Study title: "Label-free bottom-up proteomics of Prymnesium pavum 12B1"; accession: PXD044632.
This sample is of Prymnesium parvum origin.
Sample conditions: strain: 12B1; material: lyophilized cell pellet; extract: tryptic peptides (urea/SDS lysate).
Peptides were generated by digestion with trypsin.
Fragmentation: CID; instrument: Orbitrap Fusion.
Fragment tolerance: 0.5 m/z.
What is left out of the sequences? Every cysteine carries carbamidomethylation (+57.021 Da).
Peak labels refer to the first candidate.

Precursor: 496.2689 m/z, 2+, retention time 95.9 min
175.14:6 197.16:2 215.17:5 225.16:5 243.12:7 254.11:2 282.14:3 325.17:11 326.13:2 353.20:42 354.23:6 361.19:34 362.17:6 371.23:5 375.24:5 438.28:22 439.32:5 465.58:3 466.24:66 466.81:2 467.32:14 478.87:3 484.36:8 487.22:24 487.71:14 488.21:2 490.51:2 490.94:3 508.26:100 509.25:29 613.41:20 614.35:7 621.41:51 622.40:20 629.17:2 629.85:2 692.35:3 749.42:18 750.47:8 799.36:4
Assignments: y1 175.14, y2 361.19, y3 508.26, y4 621.41, y5 692.35, y6 749.42, y6²⁺ 375.24, b2 243.12, b4 371.23, b5 484.36, b2-H2O 225.16, b3-H2O 282.14, b4-H2O 353.20, b5-H2O 466.24, b6-H2O 613.41, b7-H2O 799.36, a2 215.17, p-H2O²⁺ 487.22, b4-H2O iso1 354.23, y2 iso1 362.17, y3 iso1 509.25, b6-H2O iso1 614.35, y4 iso1 622.40, y6 iso1 750.47
First choice: ELGAIFWR
Estimated probability: 0.99
Elemental formula: C48H70N12O11 | Theoretical neutral mass: 990.5287 Da | Error: -5.5 ppm | Matched intensity: 84% | Bond coverage: 6 of 7 | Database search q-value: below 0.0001 | Protein: 2-oxoisovalerate dehydrogenase subunit alpha (AB1Y20_008625, A0AB34IS27) | Organism: Prymnesium parvum | Residues the ladder does not order: E1-L2